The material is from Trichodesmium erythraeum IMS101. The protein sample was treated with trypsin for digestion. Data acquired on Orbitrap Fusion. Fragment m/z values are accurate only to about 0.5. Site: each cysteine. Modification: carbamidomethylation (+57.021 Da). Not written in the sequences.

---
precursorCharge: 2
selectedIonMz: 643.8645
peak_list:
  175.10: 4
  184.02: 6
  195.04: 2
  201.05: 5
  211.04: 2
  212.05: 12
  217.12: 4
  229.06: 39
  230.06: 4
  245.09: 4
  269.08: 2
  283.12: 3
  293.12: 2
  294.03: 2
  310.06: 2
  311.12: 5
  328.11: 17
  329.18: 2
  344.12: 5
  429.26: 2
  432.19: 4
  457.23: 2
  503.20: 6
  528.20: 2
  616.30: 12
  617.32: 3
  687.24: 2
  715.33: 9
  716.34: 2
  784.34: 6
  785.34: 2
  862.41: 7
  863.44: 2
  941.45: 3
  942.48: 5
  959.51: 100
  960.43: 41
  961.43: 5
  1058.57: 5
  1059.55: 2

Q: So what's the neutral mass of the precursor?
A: 1285.714 Da, found by subtracting 1.00728 from the m/z and multiplying the difference by 2.

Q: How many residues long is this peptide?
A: Residues: 12.

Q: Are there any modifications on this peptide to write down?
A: Negative.

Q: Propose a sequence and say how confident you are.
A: NNVPFVLAGSIR
Conf.: very high, 99%

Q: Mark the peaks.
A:
  175.10 y1
  201.05 a2
  211.04 b2-H2O
  212.05 b2-NH3
  229.06 b2
  310.06 b3-H2O
  311.12 b3-NH3
  328.11 b3
  432.19 y4
  503.20 y5
  616.30 y6
  617.32 y6 M+1
  715.33 y7
  716.34 y7 M+1
  784.34 b7
  785.34 b7 M+1
  862.41 y8
  863.44 y8 M+1
  941.45 y9-H2O
  942.48 y9-NH3
  959.51 y9
  960.43 y9 M+1
  1058.57 y10
  1059.55 y10 M+1

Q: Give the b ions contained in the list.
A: b2, b3 and b7.

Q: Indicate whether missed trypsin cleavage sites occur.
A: No missed cleavages.